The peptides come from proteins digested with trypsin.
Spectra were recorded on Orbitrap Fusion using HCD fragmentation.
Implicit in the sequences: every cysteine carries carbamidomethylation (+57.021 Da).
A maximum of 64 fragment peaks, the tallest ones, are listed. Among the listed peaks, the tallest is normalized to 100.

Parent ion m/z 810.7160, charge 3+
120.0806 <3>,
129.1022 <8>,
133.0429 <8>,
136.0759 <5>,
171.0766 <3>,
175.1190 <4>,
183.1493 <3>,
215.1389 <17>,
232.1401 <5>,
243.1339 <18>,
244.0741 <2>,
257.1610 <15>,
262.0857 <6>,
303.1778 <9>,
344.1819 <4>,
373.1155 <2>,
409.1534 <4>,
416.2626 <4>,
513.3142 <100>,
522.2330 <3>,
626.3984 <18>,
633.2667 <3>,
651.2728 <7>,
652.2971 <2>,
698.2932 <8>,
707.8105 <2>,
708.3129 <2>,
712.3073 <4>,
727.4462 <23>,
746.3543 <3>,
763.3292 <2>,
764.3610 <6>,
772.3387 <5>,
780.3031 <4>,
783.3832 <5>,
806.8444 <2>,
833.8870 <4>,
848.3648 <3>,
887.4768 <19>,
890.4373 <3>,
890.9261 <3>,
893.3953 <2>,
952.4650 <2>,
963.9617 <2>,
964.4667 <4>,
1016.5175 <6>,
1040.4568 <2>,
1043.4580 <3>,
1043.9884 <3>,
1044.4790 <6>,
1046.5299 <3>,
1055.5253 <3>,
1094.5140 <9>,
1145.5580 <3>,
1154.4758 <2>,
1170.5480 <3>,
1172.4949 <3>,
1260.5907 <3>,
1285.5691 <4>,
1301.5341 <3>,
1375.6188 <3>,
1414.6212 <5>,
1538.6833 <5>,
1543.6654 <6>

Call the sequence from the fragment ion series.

The precursor appears at m/z 810.7160 with charge 3+; its neutral mass is 2429.126 Da.

y ions: C-terminus first, starting mass water plus a proton (19.018):
y1 175.1190: +156.1012 = R
y2 232.1401: +57.0211 = G
y3 303.1778: +71.0377 = A
y4 416.2626: +113.0848 = L/I
y5 513.3142: +97.0516 = P
y6 626.3984: +113.0842 = L/I
y7 727.4462: +101.0478 = T
y8 887.4768: +160.0306 = C(+57.02)
y9 1016.5175: +129.0407 = E
y10 1145.5580: +129.0405 = E
y11 1260.5907: +115.0327 = D
y12 1375.6188: +115.0281 = D
y13 1538.6833: +163.0645 = Y
End of the y ladder to MH+: 891.45 = a gap, left open

Take a proton (1.007) as the start and read the b series from the N-terminus:
b2 243.1339: +242.1266 = maybe E + L/I, or K + N; order not shown
b3 344.1819: +101.0480 = T
b5 651.2728: +307.0909 = maybe C(+57.02) + F; order not shown
b6 764.3610: +113.0882 = L/I
b8 1055.5253: +291.1643 = maybe K + Y; order not shown
b9 1170.5480: +115.0227 = D
b10 1285.5691: +115.0211 = D
b11 1414.6212: +129.0521 = E
b12 1543.6654: +129.0442 = E

The complement of y 1538.6833 lies 128.10 from b 764.3610: K

What the steps support is <gap 242.1266>T<gap 307.0909>LKYDDEECTLPLAGR; they leave the rest open. Any L could be I.

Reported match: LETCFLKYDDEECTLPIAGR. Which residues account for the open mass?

LE accounts for the 242.1266 gap (calc. 242.127).
C[Carbamidomethyl]F accounts for the 307.0909 gap (calc. 307.099).
Its calculated mass is 2429.124 Da, and the precursor gives 2429.126.

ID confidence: very high
Ions assigned:
m/z 120.0806: F immonium
m/z 133.0429: C(cam) immonium
m/z 136.0759: Y immonium
m/z 175.1190: y1
m/z 215.1389: a2
m/z 232.1401: y2
m/z 243.1339: b2
m/z 244.0741: internal-TC-H2O
m/z 257.1610: y5²⁺
m/z 262.0857: internal-TC
m/z 303.1778: y3
m/z 344.1819: b3
m/z 409.1534: internal-TCF
m/z 416.2626: y4
m/z 513.3142: y5
m/z 626.3984: y6
m/z 633.2667: b5-H2O
m/z 651.2728: b5
m/z 707.8105: b11²⁺
m/z 708.3129: b11²⁺ isotope
m/z 727.4462: y7
m/z 746.3543: b6-H2O
m/z 763.3292: b12-H2O²⁺
m/z 764.3610: b6
m/z 772.3387: b12²⁺
m/z 833.8870: y14²⁺
m/z 887.4768: y8
m/z 890.4373: y15²⁺
m/z 963.9617: y16²⁺
m/z 964.4667: y16²⁺ isotope
m/z 1016.5175: y9
m/z 1043.9884: y17²⁺
m/z 1055.5253: b8
m/z 1094.5140: y18²⁺
m/z 1145.5580: y10
m/z 1170.5480: b9
m/z 1260.5907: y11
m/z 1285.5691: b10
m/z 1375.6188: y12
m/z 1414.6212: b11
m/z 1538.6833: y13
m/z 1543.6654: b12